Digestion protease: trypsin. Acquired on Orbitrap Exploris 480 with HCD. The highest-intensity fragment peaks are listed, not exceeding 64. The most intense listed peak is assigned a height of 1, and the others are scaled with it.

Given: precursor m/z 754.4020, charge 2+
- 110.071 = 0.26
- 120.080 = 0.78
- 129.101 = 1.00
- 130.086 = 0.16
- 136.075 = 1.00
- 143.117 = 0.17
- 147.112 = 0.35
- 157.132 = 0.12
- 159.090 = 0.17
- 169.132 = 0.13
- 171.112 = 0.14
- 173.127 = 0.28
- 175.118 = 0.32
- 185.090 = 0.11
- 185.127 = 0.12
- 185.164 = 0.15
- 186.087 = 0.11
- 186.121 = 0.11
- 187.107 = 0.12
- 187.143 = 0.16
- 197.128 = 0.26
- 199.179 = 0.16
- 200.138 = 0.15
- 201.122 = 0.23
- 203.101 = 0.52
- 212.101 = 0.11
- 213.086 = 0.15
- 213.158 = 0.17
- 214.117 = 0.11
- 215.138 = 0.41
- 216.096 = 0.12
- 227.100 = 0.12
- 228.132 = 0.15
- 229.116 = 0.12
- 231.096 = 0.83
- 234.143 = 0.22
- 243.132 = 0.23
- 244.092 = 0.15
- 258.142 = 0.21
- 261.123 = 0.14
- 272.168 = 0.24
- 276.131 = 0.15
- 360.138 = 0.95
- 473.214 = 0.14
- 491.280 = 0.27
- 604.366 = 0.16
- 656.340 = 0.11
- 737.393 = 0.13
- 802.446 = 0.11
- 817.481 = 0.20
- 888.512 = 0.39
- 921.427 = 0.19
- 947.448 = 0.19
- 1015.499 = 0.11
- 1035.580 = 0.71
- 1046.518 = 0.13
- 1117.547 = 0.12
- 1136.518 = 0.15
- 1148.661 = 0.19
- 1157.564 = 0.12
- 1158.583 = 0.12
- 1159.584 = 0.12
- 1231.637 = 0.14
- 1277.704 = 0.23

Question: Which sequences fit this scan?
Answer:
1) TEEIFANVIKESK - 0.99

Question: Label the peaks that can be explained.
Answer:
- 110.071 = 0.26 ?
- 120.080 = 0.78 imm(F)
- 129.101 = 1.00 y1-H2O
- 130.086 = 0.16 y1-NH3
- 136.075 = 1.00 ?
- 143.117 = 0.17 ?
- 147.112 = 0.35 y1
- 157.132 = 0.12 ?
- 159.090 = 0.17 ?
- 169.132 = 0.13 ?
- 171.112 = 0.14 ?
- 173.127 = 0.28 ?
- 175.118 = 0.32 ?
- 185.090 = 0.11 ?
- 185.127 = 0.12 ?
- 185.164 = 0.15 ?
- 186.087 = 0.11 ?
- 186.121 = 0.11 ?
- 187.107 = 0.12 ?
- 187.143 = 0.16 ?
- 197.128 = 0.26 ?
- 199.179 = 0.16 ?
- 200.138 = 0.15 ?
- 201.122 = 0.23 ?
- 203.101 = 0.52 a2
- 212.101 = 0.11 ?
- 213.086 = 0.15 b2-H2O
- 213.158 = 0.17 ?
- 214.117 = 0.11 ?
- 215.138 = 0.41 ?
- 216.096 = 0.12 ?
- 227.100 = 0.12 ?
- 228.132 = 0.15 ?
- 229.116 = 0.12 ?
- 231.096 = 0.83 b2
- 234.143 = 0.22 y2
- 243.132 = 0.23 ?
- 244.092 = 0.15 ?
- 258.142 = 0.21 ?
- 261.123 = 0.14 ?
- 272.168 = 0.24 ?
- 276.131 = 0.15 ?
- 360.138 = 0.95 b3
- 473.214 = 0.14 ?
- 491.280 = 0.27 y4
- 604.366 = 0.16 y5
- 656.340 = 0.11 ?
- 737.393 = 0.13 ?
- 802.446 = 0.11 ?
- 817.481 = 0.20 y7
- 888.512 = 0.39 y8
- 921.427 = 0.19 ?
- 947.448 = 0.19 ?
- 1015.499 = 0.11 ?
- 1035.580 = 0.71 y9
- 1046.518 = 0.13 ?
- 1117.547 = 0.12 ?
- 1136.518 = 0.15 ?
- 1148.661 = 0.19 y10
- 1157.564 = 0.12 ?
- 1158.583 = 0.12 ?
- 1159.584 = 0.12 ?
- 1231.637 = 0.14 ?
- 1277.704 = 0.23 y11

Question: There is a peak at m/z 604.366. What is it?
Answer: Assignment for m/z 604.366: y5, i.e. the last 5 residues (IKESK), charge 1+.

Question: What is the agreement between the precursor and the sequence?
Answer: m/z (calc) = 754.4038; error = -2.3 ppm.